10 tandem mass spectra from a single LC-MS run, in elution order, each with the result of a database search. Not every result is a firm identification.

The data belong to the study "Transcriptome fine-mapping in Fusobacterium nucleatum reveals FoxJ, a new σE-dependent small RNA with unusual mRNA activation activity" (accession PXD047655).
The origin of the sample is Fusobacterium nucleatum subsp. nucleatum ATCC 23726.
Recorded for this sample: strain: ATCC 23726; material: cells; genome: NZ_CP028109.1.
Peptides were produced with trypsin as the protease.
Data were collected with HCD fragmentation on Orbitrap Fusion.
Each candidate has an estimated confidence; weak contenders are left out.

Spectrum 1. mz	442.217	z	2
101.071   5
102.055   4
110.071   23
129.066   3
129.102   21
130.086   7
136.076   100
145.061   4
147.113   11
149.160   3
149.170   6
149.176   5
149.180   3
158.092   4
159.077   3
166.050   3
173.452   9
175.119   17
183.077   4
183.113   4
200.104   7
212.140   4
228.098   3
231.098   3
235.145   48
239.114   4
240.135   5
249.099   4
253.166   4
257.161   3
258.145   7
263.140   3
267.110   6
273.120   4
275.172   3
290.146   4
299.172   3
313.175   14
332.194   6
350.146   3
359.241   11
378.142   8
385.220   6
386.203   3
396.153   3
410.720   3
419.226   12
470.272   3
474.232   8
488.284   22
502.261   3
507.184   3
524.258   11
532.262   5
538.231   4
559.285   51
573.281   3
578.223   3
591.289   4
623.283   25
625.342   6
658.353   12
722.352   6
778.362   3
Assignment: no peptide assigned

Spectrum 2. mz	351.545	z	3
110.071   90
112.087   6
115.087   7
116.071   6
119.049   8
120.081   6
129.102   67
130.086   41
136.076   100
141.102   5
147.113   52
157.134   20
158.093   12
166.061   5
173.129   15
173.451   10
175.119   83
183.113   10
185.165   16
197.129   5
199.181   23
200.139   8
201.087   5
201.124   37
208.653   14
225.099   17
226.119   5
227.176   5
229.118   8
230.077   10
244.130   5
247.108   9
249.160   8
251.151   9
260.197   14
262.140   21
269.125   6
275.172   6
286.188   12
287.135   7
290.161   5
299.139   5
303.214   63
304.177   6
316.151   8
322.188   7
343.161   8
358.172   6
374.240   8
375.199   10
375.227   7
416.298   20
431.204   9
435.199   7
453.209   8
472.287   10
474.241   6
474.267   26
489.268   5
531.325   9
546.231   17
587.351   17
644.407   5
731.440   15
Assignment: unidentified

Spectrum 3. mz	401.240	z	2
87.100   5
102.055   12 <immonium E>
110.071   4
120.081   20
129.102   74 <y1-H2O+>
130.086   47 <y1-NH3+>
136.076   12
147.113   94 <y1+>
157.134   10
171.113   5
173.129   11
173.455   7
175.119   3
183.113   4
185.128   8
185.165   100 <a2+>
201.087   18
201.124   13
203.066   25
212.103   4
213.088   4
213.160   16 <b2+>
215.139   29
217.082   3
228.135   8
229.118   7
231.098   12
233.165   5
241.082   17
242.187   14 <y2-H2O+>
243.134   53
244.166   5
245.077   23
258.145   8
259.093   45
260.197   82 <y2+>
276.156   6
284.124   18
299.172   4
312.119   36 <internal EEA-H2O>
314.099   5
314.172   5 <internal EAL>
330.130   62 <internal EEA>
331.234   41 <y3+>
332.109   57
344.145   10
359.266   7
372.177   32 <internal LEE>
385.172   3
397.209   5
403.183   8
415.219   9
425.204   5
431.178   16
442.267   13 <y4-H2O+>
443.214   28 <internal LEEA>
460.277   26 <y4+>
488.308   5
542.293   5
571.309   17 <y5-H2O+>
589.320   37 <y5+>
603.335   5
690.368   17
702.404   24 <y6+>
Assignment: VLEEALK [95%]
Probably mixed in: LSDEVLK (2+), giving 201.124 -> b2+, 359.266 -> y3+, 488.308 -> y4+, 603.335 -> y5+, 690.368 -> y6+

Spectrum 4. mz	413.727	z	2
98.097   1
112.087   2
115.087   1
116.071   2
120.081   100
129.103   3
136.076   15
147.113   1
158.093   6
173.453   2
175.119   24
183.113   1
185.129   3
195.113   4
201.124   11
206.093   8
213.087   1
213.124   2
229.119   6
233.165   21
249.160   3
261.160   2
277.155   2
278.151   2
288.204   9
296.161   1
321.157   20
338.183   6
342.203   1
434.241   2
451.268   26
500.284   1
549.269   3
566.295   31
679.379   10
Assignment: none found

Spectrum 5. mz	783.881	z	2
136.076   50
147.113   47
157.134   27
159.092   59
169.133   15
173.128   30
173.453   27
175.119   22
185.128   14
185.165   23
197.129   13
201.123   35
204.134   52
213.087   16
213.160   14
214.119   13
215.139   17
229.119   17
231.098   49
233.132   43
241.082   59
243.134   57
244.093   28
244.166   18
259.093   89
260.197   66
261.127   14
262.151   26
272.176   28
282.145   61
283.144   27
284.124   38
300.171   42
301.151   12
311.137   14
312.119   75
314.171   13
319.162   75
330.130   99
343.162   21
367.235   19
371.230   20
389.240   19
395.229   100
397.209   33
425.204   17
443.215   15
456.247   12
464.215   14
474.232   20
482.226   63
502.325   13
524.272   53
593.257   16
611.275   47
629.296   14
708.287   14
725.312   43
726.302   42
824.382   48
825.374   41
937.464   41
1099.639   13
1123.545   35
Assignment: not identified

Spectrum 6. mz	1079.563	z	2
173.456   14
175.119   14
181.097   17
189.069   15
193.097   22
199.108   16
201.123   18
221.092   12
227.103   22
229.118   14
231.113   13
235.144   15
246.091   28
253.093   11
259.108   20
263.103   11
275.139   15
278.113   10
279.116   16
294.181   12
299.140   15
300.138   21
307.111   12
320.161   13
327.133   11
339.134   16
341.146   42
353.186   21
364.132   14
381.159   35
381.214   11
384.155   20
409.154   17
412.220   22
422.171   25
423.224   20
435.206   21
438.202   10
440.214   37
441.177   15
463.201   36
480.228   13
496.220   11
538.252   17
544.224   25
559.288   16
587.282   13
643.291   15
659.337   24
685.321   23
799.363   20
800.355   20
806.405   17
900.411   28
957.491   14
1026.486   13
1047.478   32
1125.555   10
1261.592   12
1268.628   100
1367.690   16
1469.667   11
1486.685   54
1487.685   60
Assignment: no confident match
A peptide near this m/z would explain some peaks: GMGYYVPENVFTNFDFEK (2+), giving 189.069 -> b2+, 246.091 -> b3+, 409.154 -> b4+, 423.224 -> y3+, 538.252 -> y4+, 685.321 -> y5+, 799.363 -> y6+, 900.411 -> y7+, 1047.478 -> y8+, 1486.685 -> y12+

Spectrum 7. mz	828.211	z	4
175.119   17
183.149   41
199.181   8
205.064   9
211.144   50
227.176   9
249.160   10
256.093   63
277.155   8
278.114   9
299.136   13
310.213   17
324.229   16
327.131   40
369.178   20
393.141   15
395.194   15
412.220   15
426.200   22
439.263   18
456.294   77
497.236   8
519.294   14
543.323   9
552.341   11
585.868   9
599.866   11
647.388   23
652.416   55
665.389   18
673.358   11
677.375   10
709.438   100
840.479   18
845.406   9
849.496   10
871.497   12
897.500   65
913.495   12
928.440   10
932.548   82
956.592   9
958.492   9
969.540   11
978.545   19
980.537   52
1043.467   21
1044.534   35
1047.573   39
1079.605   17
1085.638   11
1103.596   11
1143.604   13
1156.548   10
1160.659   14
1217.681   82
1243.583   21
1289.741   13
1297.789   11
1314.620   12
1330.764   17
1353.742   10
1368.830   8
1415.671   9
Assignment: no confident match
A peptide near this m/z would explain some peaks: KYNLKPLVEIVATGTGGVDPLVMGM[+15.9949]GPVPAIR (4+), giving 175.119 -> y1+, 456.294 -> y4+, 519.294 -> b4+, 647.388 -> b5+, 652.416 -> y6+, 709.438 -> y7+, 913.495 -> y9+, 956.592 -> b8+, 1044.534 -> y10+, 1085.638 -> b9+, 1143.604 -> y11+, 1297.789 -> b11+, 1353.742 -> y13+, 1368.830 -> b12+

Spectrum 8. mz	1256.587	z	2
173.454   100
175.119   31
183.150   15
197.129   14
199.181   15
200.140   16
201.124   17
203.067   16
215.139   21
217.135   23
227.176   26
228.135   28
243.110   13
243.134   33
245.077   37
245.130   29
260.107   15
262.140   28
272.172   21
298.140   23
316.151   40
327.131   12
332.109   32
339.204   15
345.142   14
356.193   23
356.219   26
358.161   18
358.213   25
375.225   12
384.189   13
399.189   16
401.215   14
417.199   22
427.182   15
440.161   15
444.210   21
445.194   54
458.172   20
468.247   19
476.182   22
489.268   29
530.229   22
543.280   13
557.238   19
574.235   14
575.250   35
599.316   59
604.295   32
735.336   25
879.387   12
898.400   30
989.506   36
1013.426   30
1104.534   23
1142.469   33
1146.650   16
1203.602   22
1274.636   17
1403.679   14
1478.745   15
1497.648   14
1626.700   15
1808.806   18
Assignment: unknown

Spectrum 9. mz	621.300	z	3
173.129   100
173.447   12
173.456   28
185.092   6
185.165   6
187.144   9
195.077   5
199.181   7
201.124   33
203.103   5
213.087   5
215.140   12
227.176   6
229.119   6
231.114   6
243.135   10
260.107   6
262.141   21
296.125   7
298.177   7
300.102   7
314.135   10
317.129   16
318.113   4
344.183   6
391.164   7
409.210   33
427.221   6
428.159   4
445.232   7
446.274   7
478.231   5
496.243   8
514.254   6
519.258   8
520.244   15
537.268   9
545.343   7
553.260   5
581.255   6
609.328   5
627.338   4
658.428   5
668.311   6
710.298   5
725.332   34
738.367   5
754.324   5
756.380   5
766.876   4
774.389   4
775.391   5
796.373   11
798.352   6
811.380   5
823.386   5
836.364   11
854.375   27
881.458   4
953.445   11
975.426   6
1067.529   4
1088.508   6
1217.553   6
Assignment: no peptide assigned

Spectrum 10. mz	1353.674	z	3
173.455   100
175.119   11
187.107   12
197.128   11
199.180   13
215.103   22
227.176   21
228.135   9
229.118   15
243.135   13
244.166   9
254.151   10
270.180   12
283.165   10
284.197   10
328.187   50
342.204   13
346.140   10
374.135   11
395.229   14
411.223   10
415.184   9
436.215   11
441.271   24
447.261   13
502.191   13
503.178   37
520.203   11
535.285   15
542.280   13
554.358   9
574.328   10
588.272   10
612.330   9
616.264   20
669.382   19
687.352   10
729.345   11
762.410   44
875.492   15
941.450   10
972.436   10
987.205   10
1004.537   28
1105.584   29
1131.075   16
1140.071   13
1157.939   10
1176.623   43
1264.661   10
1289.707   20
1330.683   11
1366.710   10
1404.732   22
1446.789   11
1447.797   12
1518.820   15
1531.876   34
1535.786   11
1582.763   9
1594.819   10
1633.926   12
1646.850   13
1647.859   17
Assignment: no reliable match